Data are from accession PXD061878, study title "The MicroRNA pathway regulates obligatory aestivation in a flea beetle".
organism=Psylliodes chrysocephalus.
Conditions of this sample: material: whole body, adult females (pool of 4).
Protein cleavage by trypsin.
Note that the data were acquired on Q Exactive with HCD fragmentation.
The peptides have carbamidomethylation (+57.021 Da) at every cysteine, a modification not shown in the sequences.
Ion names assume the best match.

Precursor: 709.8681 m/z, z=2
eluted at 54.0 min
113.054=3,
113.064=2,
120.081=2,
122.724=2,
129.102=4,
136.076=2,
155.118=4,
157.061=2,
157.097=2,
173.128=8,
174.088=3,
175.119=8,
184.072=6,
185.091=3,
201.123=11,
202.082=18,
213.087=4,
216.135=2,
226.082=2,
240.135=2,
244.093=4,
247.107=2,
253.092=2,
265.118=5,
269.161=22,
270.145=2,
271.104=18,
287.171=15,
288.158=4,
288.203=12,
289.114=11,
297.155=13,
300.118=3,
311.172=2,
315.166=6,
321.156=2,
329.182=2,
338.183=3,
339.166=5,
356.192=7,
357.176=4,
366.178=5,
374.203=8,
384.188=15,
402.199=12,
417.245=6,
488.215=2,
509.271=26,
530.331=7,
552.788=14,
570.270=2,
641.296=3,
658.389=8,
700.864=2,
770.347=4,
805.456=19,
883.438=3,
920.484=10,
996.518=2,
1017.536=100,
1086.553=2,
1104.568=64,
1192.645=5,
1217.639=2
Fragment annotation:
- 1017.54: y8
- 1104.57: y9
- 509.27: y8^2
- 805.46: y6
- 202.08: b3
- 287.17: a4
- 384.19: b5-H2O
- 552.79: y9^2
- 297.16: b4-H2O
- 402.20: b5
- 288.20: y2
- 201.12: int. SI
- 920.48: y7
- 374.20: a5
- 173.13: int. SI-CO
- 658.39: y5
- 175.12: y1
- 530.33: y4
- 184.07: b3-H2O
- 315.17: b4
- 417.25: y3
- 213.09: int. PD
- 300.12: int. SPD
- 174.09: a3
- 185.09: int. SP
- 700.86: parent-H2O^2
- 488.22: int. PDFQ
- 157.10: int. SP-CO
- 120.08: imm F
- 1086.55: y9-H2O
Candidates, best first:
#1 GGSISPDFQLELR	very high, 99%
Chemical formula: C62H99N17O21
Calculated monoisotopic mass: 1417.7201 Da
Mass error: +1.1 ppm
Intensity explained: 73%
Backbone bonds with an ion: 10 of 12
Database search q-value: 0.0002
Observed mass: 1417.722 Da
Residues whose order the peaks leave open: G1-S3